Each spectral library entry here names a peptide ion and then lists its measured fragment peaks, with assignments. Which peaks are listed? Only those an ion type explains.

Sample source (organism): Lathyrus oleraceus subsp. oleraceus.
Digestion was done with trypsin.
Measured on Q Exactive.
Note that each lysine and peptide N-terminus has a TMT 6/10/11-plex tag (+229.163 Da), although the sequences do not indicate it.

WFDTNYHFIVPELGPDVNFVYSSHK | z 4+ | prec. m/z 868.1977
(110.072, 92) <immonium H>;(120.081, 19) <immonium F>;(136.076, 47) <immonium Y>;(155.082, 7) <internal GP>;(199.108, 14) <internal PE-CO>;(213.087, 19) <internal PD>;(227.102, 22) <internal PE>;(230.170, 44) <whole tag>;(270.108, 21) <internal GPD>;(312.156, 6) <internal PDV>
(340.187, 10) <internal PEL>;(376.275, 64) <y1>;(383.193, 6) <internal LGPD>;(397.207, 6) <internal PELG>;(416.249, 9) <b1>;(513.335, 35) <y2>;(563.321, 6) <b2>;(600.366, 23) <y3>;(609.288, 8) <internal PELGPD>;(678.344, 32) <b3>
(687.395, 46) <y4>;(761.382, 6) <b4-H2O>;(779.392, 14) <b4>;(850.462, 47) <y5>;(865.444, 7) <a5>;(893.435, 82) <b5>;(949.531, 18) <y6>;(1028.505, 29) <a6>;(1056.499, 100) <b6>;(1096.600, 9) <y7>
(1193.554, 89) <b7>;(1210.642, 15) <y8>;(1312.624, 15) <a8>;(1340.622, 57) <b8>;(1425.714, 8) <a9>;(1453.716, 40) <b9>;(1778.874, 9) <b12>
How sure: confident, 99%

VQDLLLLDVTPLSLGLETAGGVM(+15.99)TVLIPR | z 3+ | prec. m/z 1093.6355
(171.113, 3) <internal LG>;(175.119, 23) <y1>;(183.150, 15) <internal PL-CO>;(199.181, 2) <internal LL-CO>;(201.123, 8) <internal VT>;(211.144, 9) <internal PL>;(227.175, 2) <internal LL>;(229.120, 4) <internal DL>;(230.170, 11) <whole tag>;(231.080, 2) <internal M(+15.99)T-H2O>
(249.091, 2) <internal M(+15.99)T>;(254.161, 2) <y2-H2O>;(255.145, 10) <y2-NH3>;(258.145, 3) <internal SLG>;(272.172, 73) <y2>;(280.166, 22) <internal VTP-H2O>;(298.176, 11) <internal VTP>;(301.243, 6) <a1>;(316.150, 3) <internal DVT>;(329.239, 9) <b1>
(342.202, 7) <internal DLL>;(348.159, 2) <internal VM(+15.99)T>;(385.256, 16) <y3>;(457.297, 8) <b2>;(468.283, 3) <internal PLSLG>;(498.340, 15) <y4>;(572.325, 49) <b3>;(597.409, 7) <y5>;(685.408, 49) <b4>;(698.454, 7) <y6>
(770.497, 5) <a5>;(781.494, 6) <y7-CH4SO>;(798.493, 100) <b5>;(880.563, 3) <y8-CH4SO>;(883.587, 3) <a6>;(911.577, 84) <b6>;(937.587, 10) <y9-CH4SO>;(994.604, 31) <y10-CH4SO>;(1024.663, 28) <b7>;(1058.607, 10) <y10>
(1065.644, 16) <y11-CH4SO>;(1129.645, 3) <y11>;(1139.688, 67) <b8>;(1166.693, 20) <y12-CH4SO>;(1210.764, 3) <a9>;(1230.692, 3) <y12>;(1238.755, 14) <b9>;(1295.730, 9) <y13-CH4SO>;(1321.797, 12) <b10-H2O>;(1339.805, 34) <b10>
(1465.845, 13) <y15-CH4SO>
How sure: confident, 99%

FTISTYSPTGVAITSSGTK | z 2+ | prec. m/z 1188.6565
(136.076, 3) <immonium Y>;(230.170, 100) <whole tag>;(256.129, 6) <internal PTG>;(349.243, 23) <a1>;(355.198, 6) <internal PTGV>;(376.275, 28) <y1>;(377.238, 48) <b1>;(426.235, 6) <internal PTGVA>;(450.290, 18) <a2>;(460.276, 12) <b2-H2O>
(477.326, 11) <y2>;(478.286, 70) <b2>;(534.344, 24) <y3>;(539.323, 3) <internal PTGVAI>;(563.376, 20) <a3>;(573.361, 8) <b3-H2O>;(591.370, 41) <b3>;(603.362, 3) <y4-H2O>;(621.377, 19) <y4>;(650.407, 7) <a4>
(660.391, 13) <b4-H2O>;(678.401, 33) <b4>;(708.411, 24) <y5>;(751.455, 16) <a5>;(761.438, 31) <b5-H2O>;(779.450, 31) <b5>;(791.442, 3) <y6-H2O>;(809.454, 30) <y6>;(914.519, 16) <a6>;(922.540, 17) <y7>
(924.504, 14) <b6-H2O>;(942.511, 14) <b6>;(993.577, 24) <y8>;(1001.553, 9) <a7>;(1011.536, 4) <b7-H2O>;(1029.545, 26) <b7>;(1149.669, 9) <y10>;(1284.665, 3) <b10>;(1347.769, 15) <y12>;(1434.801, 5) <y13>
How sure: confident, 99%

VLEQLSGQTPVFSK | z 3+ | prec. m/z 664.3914
(120.081, 9) <immonium F>;(145.061, 7) <internal SG>;(169.133, 30) <internal PV-CO>;(197.128, 15) <internal PV>;(201.123, 3) <internal LS>;(212.103, 5) <internal QT-H2O>;(230.113, 2) <internal QT>;(230.170, 50) <whole tag>;(273.120, 3) <internal SGQ>;(287.134, 2) <internal GQT>
(298.176, 2) <internal TPV>;(301.243, 13) <a1>;(329.238, 28) <b1>;(376.275, 27) <y1>;(414.328, 3) <a2>;(442.323, 30) <b2>;(463.308, 47) <y2>;(543.371, 9) <a3>;(571.365, 63) <b3>;(610.376, 74) <y3>
(671.429, 16) <a4>;(681.414, 3) <b4-H2O>;(699.424, 100) <b4>;(709.444, 20) <y4>;(784.513, 8) <a5>;(795.482, 2) <b5-NH3>;(806.497, 53) <y5>;(812.508, 31) <b5>;(871.544, 2) <a6>;(881.529, 8) <b6-H2O>
(899.539, 19) <b6>;(907.540, 3) <y6>;(938.550, 4) <b7-H2O>;(956.561, 10) <b7>;(1056.626, 3) <a8>;(1084.624, 7) <b8>
How sure: confident, 99%